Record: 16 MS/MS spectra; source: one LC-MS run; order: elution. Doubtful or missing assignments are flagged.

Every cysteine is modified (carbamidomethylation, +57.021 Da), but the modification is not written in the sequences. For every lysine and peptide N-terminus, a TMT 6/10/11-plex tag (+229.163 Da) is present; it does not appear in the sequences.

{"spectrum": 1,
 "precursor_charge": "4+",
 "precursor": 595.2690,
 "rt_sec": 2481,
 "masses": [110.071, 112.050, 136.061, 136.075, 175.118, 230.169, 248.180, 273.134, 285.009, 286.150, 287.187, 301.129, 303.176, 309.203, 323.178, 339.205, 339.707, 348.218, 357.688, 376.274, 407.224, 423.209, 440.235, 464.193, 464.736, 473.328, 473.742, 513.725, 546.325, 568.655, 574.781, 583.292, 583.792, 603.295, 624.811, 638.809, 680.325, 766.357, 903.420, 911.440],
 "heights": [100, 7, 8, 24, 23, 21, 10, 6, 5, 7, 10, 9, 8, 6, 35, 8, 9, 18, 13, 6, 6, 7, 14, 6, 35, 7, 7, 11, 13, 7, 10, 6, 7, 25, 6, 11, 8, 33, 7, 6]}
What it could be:
#1 GRSDS(ph)VDYGQTHYYHQR, 95%
Monoisotopic mass: 2377.0440 Da
From protein: Protein Smaug homolog 1 (SAMD4A, Q9UPU9)
Position in protein: 164-180
Ion assignments: {"immonium H": 110.071, "immonium Y": 136.075, "y1": 175.118, "intact tag": 230.169, "HY-CO internal": 273.134, "y2-NH3": 286.150, "b1": 287.187, "HY internal": 301.129, "y2": 303.176, "b4^2+": 323.178, "b5-H3PO4^2+": 357.688, "b6-H3PO4^2+": 407.224, "y3-NH3": 423.209, "y3": 440.235, "HYY internal": 464.193, "b7-H3PO4^2+": 464.736, "b7^2+": 513.725, "b9-H3PO4^2+": 574.781, "y4": 603.295, "b10-H3PO4^2+": 638.809, "y5": 766.357, "y6": 903.420}

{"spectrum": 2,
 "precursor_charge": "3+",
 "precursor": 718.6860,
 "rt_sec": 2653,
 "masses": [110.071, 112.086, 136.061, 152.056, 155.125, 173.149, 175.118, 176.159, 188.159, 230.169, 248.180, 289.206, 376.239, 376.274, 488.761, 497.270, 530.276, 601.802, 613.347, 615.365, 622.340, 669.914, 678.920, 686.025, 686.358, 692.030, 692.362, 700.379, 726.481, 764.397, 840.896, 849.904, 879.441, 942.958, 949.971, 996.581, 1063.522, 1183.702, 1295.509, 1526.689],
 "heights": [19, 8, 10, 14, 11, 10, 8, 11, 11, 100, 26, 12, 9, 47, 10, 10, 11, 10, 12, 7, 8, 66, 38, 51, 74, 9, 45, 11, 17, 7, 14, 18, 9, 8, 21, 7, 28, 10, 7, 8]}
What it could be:
#1 S(ph)SGSLGHRPSQEMDK, 45%
#2 SS(ph)GSLGHRPSQEMDK, 25%
#3 SSGS(ph)LGHRPSQEMDK, 20%
From protein: Centrosomal protein of 170 kDa (CEP170, Q5SW79)
Position in protein: 463-477
Ion assignments (first sequence): {"immonium H": 110.071, "immonium R-NH3": 112.086, "intact tag": 230.169, "y1": 376.274, "b8-H3PO4^2+": 497.270, "b4-H3PO4": 530.276, "y8-NH3^2+": 601.802, "y3": 622.340, "precursor-H3PO4^3+": 686.025, "precursor-H3PO4^3+ 13C": 686.358, "b6-H3PO4": 700.379, "b14-H3PO4^2+": 840.896, "y5": 879.441, "y7": 1063.522}

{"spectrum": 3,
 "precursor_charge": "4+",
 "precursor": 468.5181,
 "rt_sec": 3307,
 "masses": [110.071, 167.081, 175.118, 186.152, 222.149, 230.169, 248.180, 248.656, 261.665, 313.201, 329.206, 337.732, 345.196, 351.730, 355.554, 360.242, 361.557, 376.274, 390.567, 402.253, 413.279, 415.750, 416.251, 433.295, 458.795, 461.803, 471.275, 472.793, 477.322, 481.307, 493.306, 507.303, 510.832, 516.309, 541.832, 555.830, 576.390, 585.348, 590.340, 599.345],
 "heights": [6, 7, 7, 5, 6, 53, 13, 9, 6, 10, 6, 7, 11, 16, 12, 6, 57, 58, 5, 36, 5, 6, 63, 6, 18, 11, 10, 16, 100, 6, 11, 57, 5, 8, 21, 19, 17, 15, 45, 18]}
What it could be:
#1 DKEIS(ph)PSVTK, 98%
Monoisotopic mass: 1870.0421 Da
From protein: RING1 and YY1-binding protein (RYBP, Q8N488)
Position in protein: 95-104
Ion assignments: {"intact tag": 230.169, "b1": 345.196, "b2^2+": 351.730, "y1": 376.274, "b3^2+": 416.251, "b4^2+": 472.793, "y2": 477.322, "b5-H3PO4^2+": 507.303, "b6-H3PO4^2+": 555.830, "y3": 576.390, "b7-H3PO4^2+": 599.345}

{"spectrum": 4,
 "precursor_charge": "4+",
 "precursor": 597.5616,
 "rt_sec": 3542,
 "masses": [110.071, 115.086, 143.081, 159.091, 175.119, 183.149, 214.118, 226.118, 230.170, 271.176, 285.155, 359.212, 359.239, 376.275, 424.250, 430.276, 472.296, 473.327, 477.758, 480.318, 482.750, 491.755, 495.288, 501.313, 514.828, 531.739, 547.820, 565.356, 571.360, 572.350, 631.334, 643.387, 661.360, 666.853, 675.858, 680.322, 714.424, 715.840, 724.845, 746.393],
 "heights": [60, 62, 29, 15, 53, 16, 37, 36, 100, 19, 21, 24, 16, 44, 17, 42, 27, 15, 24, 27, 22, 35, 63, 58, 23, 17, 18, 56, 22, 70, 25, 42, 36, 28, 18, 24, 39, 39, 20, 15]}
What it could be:
#1 HGAPS(ph)PSHPISAPQAAAAAALR, 80%
#2 HGAPSPS(ph)HPISAPQAAAAAALR, 15%
From protein: Nuclear pore complex protein Nup214 (NUP214, P35658)
Position in protein: 1077-1098
Ion assignments (first sequence): {"immonium H": 110.071, "AA-CO internal": 115.086, "AA internal": 143.081, "y1": 175.119, "AAA internal": 214.118, "PQ internal": 226.118, "intact tag": 230.170, "y2-NH3": 271.176, "AAAA internal": 285.155, "y3": 359.239, "b2": 424.250, "y4": 430.276, "b8-H3PO4^2+": 491.755, "b3": 495.288, "y5": 501.313, "b8-H2O^2+": 531.739, "y6": 572.350, "y7": 643.387, "b5-H3PO4": 661.360, "b12-H3PO4^2+": 675.858, "b11-H2O^2+": 680.322, "y8": 714.424, "b12-H2O^2+": 715.840, "b12^2+": 724.845}

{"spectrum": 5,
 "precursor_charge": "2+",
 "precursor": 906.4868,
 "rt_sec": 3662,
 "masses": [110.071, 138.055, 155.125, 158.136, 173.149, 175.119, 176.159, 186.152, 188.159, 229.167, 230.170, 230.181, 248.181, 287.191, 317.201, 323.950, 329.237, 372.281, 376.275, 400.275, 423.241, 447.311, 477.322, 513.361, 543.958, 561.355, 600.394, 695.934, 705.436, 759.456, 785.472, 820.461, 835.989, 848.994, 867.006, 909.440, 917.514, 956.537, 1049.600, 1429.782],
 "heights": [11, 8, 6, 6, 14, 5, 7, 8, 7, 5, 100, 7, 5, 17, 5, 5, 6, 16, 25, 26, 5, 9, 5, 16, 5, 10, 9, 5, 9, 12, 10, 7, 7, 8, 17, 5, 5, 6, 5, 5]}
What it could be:
#1 GLLSGQTS(ph)PTNAK, 85%
#2 GLLSGQT(ph)SPTNAK, 15%
Monoisotopic mass: 1810.9596 Da
From protein: BLOC-1-related complex subunit 5 (BORCS5, Q969J3)
Position in protein: 68-80
Ion assignments (first sequence): {"intact tag": 230.170, "b1": 287.191, "a2": 372.281, "y1": 376.275, "b2": 400.275, "y2": 447.311, "b3": 513.361, "y3": 561.355, "b4": 600.394, "y5": 759.456, "b6": 785.472}

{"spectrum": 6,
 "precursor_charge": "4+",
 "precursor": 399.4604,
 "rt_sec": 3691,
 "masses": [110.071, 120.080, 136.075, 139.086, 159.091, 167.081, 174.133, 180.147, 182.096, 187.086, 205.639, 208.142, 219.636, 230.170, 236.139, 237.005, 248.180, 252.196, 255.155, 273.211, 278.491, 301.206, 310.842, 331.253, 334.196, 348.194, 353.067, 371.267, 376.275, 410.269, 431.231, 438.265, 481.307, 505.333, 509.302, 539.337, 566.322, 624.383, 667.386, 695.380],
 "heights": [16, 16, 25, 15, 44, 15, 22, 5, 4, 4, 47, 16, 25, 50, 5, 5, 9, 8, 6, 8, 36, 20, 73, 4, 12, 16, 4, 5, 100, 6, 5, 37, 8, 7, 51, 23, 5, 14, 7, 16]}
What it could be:
#1 AHAWPS(ph)PYK, 98%
Monoisotopic mass: 1593.8111 Da
From protein: Retinoic acid-induced protein 3 (GPRC5A, Q8NFJ5)
Position in protein: 340-348
Ion assignments: {"immonium H": 110.071, "immonium Y": 136.075, "immonium W": 159.091, "b2^2+": 219.636, "intact tag": 230.170, "b3^2+": 255.155, "a1": 273.211, "b1": 301.206, "b4^2+": 348.194, "y1": 376.275, "a2": 410.269, "b6-H3PO4^2+": 431.231, "b2": 438.265, "a3": 481.307, "b3": 509.302, "y2": 539.337, "a4": 667.386, "b4": 695.380}

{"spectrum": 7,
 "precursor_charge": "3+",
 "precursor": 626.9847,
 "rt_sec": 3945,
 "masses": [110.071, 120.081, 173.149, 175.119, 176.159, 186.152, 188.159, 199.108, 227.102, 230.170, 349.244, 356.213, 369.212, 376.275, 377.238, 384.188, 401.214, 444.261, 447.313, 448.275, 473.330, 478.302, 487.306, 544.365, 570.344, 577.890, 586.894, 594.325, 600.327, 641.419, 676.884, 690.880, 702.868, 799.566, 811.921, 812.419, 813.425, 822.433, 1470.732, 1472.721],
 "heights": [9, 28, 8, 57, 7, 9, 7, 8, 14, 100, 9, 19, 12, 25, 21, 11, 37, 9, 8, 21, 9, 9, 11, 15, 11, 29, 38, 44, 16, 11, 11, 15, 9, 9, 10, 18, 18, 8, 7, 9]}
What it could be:
#1 FAFS(ph)TEKEPER, 55%
#2 FAFST(ph)EKEPER, 45%
From protein: Protein AHNAK2 (AHNAK2, Q8IVF2)
Position in protein: 494-504
Ion assignments (first sequence): {"immonium F": 120.081, "y1": 175.119, "intact tag": 230.170, "a1": 349.244, "b1": 377.238, "y3-NH3": 384.188, "y3": 401.214, "y5^2+": 444.261, "b2": 448.275, "precursor-H3PO4^3+": 594.325, "b8-H3PO4^2+": 690.880, "y10-H3PO4^2+": 702.868}

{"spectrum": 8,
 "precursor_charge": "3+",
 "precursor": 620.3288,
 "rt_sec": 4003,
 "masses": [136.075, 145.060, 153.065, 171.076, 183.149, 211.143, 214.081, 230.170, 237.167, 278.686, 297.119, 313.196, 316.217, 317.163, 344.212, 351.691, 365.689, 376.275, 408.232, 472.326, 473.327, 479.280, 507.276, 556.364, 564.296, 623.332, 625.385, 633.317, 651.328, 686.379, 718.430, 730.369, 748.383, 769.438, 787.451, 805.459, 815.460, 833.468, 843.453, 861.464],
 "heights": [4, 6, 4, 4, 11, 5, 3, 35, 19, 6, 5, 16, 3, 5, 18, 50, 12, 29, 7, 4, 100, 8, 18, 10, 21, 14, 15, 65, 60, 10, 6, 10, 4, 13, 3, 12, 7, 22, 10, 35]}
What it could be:
#1 NYGSPLISGST(ph)PK, 35%
#2 NYGS(ph)PLISGSTPK, 35%
#3 NYGSPLIS(ph)GSTPK, 25%
From protein: Mediator of RNA polymerase II transcription subunit 1 (MED1, Q15648)
Position in protein: 1430-1442
Ion assignments (first sequence): {"immonium Y": 136.075, "GS internal": 145.060, "PL-CO internal": 183.149, "PL internal": 211.143, "intact tag": 230.170, "y2^2+": 237.167, "y3-H3PO4^2+": 278.686, "a1": 316.217, "b1": 344.212, "y1": 376.275, "y2": 473.327, "a2": 479.280, "b2": 507.276, "y3-H3PO4": 556.364, "b3": 564.296, "a4": 623.332, "b4-H2O": 633.317, "b4": 651.328, "b5-H2O": 730.369, "b5": 748.383, "y6-H3PO4": 787.451, "a6": 833.468, "b6-H2O": 843.453, "b6": 861.464}

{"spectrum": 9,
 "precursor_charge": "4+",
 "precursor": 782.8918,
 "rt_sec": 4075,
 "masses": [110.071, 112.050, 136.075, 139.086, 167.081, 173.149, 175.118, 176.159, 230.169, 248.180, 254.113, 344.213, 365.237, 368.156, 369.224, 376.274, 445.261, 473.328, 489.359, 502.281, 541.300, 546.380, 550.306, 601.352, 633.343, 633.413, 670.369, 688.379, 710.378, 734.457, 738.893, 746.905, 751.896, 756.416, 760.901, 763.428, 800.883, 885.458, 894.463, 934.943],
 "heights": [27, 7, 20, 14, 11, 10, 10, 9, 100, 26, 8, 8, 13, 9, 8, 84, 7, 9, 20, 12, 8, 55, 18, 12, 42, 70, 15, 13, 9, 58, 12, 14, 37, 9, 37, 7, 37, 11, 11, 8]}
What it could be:
#1 NTGVSPASRPS(ph)PGTPTS(ph)PSNLTSGLK, 40%
#2 NTGVSPASRPS(ph)PGT(ph)PTSPSNLTSGLK, 25%
#3 NTGVSPASRPS(ph)PGTPTSPS(ph)NLTSGLK, 10%
#4 NTGVSPASRPS(ph)PGTPT(ph)SPSNLTSGLK, 5%
#5 anything else, 20%
Ion assignments (first sequence): {"intact tag": 230.169, "b1": 344.213, "y1": 376.274, "b2": 445.261, "y2": 489.359, "b3": 502.281, "b9-H2O^2+": 541.300, "y3": 546.380, "b9^2+": 550.306, "b4": 601.352, "b11-H3PO4^2+": 633.343, "y4": 633.413, "b5-H2O": 670.369, "b5": 688.379, "b13-H3PO4^2+": 710.378, "y5": 734.457, "b14-H3PO4^2+": 760.901, "b14-H2O^2+": 800.883}

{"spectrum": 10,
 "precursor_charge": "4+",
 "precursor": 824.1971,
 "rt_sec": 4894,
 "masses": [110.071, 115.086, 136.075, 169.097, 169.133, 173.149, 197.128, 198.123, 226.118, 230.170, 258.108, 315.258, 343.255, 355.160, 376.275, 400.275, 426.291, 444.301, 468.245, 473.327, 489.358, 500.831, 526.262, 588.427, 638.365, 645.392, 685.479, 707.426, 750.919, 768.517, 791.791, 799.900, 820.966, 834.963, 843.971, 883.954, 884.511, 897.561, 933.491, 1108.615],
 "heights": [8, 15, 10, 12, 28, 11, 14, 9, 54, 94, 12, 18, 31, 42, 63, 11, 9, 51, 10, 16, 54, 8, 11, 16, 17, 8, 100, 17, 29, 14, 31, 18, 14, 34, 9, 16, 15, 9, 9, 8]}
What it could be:
#1 LTPPS(ph)PVRSEPQPAVPQELEM(ox)PVLK, 85%
#2 anything else, 15%
Monoisotopic mass: 3292.7548 Da
From protein: Protein phosphatase 1 regulatory subunit 35 (PPP1R35, Q8TAP8)
Position in protein: 83-107
Ion assignments: {"PA internal": 169.097, "PV-CO internal": 169.133, "PV internal": 197.128, "PQ-CO internal": 198.123, "PQ internal": 226.118, "intact tag": 230.170, "QE internal": 258.108, "a1": 315.258, "b1": 343.255, "EPQ internal": 355.160, "y1": 376.275, "b2-H2O": 426.291, "b2": 444.301, "PQEL internal": 468.245, "y2": 489.358, "y3": 588.427, "b10-H3PO4^2+": 638.365, "y4": 685.479, "b5-H3PO4": 707.426, "b12-H3PO4^2+": 750.919, "y5-CH4SO": 768.517, "b14-H3PO4^2+": 834.963, "b14^2+": 883.954, "y6-CH4SO": 897.561, "b15^2+": 933.491}

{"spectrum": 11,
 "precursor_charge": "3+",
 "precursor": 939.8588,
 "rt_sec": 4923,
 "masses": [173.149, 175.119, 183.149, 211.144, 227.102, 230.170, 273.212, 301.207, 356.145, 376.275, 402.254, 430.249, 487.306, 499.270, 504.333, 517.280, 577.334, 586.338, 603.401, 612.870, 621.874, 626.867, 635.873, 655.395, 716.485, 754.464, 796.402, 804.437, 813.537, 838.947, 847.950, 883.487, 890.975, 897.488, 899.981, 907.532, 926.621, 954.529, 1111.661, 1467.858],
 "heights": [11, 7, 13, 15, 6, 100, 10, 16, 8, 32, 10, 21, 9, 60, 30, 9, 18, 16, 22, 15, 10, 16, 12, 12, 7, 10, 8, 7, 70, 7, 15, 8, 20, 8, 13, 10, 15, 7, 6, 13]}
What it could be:
#1 AES(ph)PAEKVPEESVLPLVQK, 99%
Monoisotopic mass: 2816.5545 Da
From protein: Apoptotic chromatin condensation inducer in the nucleus (ACIN1, Q9UKV3)
Position in protein: 488-506
Ion assignments: {"LP-CO internal": 183.149, "LP internal": 211.144, "PE internal": 227.102, "intact tag": 230.170, "a1": 273.212, "b1": 301.207, "PEE internal": 356.145, "y1": 376.275, "a2": 402.254, "b2": 430.249, "y2-NH3": 487.306, "b3-H3PO4": 499.270, "y2": 504.333, "b7-H3PO4^2+": 577.334, "y3": 603.401, "y9-NH3^2+": 612.870, "b8-H3PO4^2+": 626.867, "PAEK internal": 655.395, "y4": 716.485, "PAEKV internal": 754.464, "b6-H3PO4": 796.402, "b11-H3PO4^2+": 804.437, "y5": 813.537, "b12-H3PO4^2+": 847.950, "b13-H3PO4^2+": 897.488, "y6": 926.621, "y11": 1467.858}

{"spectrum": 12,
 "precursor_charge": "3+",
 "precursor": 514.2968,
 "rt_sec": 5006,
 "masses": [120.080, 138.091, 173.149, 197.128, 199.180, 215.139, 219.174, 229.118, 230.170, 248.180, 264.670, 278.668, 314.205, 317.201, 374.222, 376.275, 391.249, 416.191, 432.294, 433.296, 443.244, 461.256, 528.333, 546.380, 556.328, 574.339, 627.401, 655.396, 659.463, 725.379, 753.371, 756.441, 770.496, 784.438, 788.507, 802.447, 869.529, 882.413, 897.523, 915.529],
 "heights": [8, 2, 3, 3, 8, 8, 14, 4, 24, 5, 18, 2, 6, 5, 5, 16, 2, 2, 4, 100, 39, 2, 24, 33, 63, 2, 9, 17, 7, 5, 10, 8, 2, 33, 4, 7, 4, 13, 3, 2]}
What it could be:
#1 SGLS(ph)DIILGK, 98%
Monoisotopic mass: 1539.8679 Da
From protein: Epidermal growth factor receptor substrate 15-like 1 (EPS15L1, Q9UBC2)
Position in protein: 46-55
Ion assignments: {"DI internal": 229.118, "intact tag": 230.170, "b1": 317.201, "b2": 374.222, "y1": 376.275, "y2": 433.296, "y3": 546.380, "b4-H3PO4": 556.328, "y4": 659.463, "b6-H3PO4": 784.438, "b6": 882.413, "b7-H3PO4": 897.523}

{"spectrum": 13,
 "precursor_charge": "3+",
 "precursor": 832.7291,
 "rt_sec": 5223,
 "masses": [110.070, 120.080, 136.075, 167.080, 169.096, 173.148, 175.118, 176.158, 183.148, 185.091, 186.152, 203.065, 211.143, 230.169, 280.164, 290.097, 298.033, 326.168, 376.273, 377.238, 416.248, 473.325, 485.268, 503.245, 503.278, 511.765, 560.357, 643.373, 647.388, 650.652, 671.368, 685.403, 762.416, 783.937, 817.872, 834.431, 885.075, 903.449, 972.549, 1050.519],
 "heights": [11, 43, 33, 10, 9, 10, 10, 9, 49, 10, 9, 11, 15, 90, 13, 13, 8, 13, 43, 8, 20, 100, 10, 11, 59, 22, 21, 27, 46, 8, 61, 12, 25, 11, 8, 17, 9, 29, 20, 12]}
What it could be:
#1 WSPAYS(ph)FSSDSPLDSSPK, 50%
#2 WSPAYSFSSDS(ph)PLDSSPK, 35%
#3 WSPAYSFSS(ph)DSPLDSSPK, 10%
#4 WSPAYSFS(ph)SDSPLDSSPK, 5%
From protein: Diacylglycerol lipase-beta (DAGLB, Q8NCG7)
Position in protein: 569-586
Ion assignments (first sequence): {"immonium F": 120.080, "immonium Y": 136.075, "SP-H2O internal": 167.080, "PA internal": 169.096, "PL-CO internal": 183.148, "SP internal": 185.091, "SD internal": 203.065, "PL internal": 211.143, "intact tag": 230.169, "SSD internal": 290.097, "PLD internal": 326.168, "y1": 376.273, "b1": 416.248, "y2": 473.325, "b2-H2O": 485.268, "b2": 503.278, "y3": 560.357, "a4": 643.373, "y4": 647.388, "b4": 671.368, "y5": 762.416, "b5": 834.431, "b6-H3PO4": 903.449, "y7": 972.549, "b7-H3PO4": 1050.519}

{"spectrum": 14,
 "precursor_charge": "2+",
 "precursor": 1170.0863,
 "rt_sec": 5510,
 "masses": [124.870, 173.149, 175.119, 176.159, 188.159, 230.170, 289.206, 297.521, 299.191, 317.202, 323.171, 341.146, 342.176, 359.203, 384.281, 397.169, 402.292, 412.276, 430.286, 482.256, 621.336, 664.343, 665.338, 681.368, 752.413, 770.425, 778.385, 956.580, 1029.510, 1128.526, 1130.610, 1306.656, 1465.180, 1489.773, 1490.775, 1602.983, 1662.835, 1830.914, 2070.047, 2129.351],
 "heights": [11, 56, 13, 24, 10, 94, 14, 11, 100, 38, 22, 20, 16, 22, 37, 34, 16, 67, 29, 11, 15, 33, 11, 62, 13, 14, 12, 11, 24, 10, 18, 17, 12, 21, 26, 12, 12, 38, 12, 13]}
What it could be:
#1 S(ph)LPAGDALYLSFNPPQPSR, 90%
Monoisotopic mass: 2338.1562 Da
From protein: Rho guanine nucleotide exchange factor 2 (ARHGEF2, Q92974)
Position in protein: 886-904
Ion assignments: {"y1": 175.119, "intact tag": 230.170, "PPQ internal": 323.171, "PAGD internal": 341.146, "y3-NH3": 342.176, "y3": 359.203, "b1": 397.169, "b2-H3PO4": 412.276, "a2": 482.256, "y6-NH3": 664.343, "y6": 681.368, "b6-H3PO4": 752.413, "y7-NH3": 778.385, "y9": 1029.510, "y13": 1489.773, "y13 13C": 1490.775}

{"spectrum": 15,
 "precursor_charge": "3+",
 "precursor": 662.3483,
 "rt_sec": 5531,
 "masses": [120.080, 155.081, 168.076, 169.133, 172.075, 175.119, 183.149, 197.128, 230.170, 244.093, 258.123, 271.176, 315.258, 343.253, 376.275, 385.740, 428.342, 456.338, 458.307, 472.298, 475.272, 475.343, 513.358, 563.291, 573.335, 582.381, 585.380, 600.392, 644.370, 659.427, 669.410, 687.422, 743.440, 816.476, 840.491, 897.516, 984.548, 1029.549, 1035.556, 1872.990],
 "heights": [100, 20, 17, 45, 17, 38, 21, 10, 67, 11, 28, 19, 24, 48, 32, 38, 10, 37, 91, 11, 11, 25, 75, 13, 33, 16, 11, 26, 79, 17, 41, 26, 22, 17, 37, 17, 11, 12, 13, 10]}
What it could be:
#1 LLGSSFS(ph)SGPVADGIIR, 85%
#2 LLGSSFSS(ph)GPVADGIIR, 5%
Monoisotopic mass: 1984.0233 Da
From protein: Protein sprouty homolog 2 (SPRY2, O43597)
Position in protein: 135-151
Ion assignments (first sequence): {"immonium F": 120.080, "GP internal": 155.081, "PV-CO internal": 169.133, "y1": 175.119, "PV internal": 197.128, "intact tag": 230.170, "ADG internal": 244.093, "y2-NH3": 271.176, "a1": 315.258, "b1": 343.253, "a2": 428.342, "b2": 456.338, "y4": 458.307, "b3": 513.358, "y5": 573.335, "b4-H2O": 582.381, "b4": 600.392, "y6": 644.370, "a5": 659.427, "b5-H2O": 669.410, "b5": 687.422, "y7": 743.440, "b6-H2O": 816.476, "y8": 840.491, "y9": 897.516, "y10": 984.548}

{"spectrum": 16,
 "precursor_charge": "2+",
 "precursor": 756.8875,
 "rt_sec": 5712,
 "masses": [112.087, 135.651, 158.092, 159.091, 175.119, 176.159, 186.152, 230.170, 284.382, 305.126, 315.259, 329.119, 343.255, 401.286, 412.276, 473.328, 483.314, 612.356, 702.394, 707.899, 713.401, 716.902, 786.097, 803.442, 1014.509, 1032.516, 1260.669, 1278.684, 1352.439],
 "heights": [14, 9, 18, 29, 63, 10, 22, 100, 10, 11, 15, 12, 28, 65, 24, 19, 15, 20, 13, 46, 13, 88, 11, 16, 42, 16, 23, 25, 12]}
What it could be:
#1 LS(ph)AETWDLLR, 99%
Monoisotopic mass: 1511.7588 Da
From protein: G-protein-signaling modulator 1 (GPSM1, Q86YR5)
Position in protein: 412-421
Ion assignments: {"immonium R-NH3": 112.087, "y1-NH3": 158.092, "immonium W": 159.091, "y1": 175.119, "intact tag": 230.170, "a1": 315.259, "b1": 343.255, "y3": 401.286, "b2-H3PO4": 412.276, "b3-H3PO4": 483.314, "b4-H3PO4": 612.356, "y5": 702.394, "precursor-H3PO4^2+": 707.899, "b5-H3PO4": 713.401, "y6": 803.442, "b7-H3PO4": 1014.509}

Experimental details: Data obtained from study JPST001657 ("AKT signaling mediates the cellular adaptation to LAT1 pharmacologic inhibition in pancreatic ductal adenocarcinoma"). The sample material stems from Homo sapiens. The protein sample was treated with trypsin for digestion. The measurements were made on Q Exactive.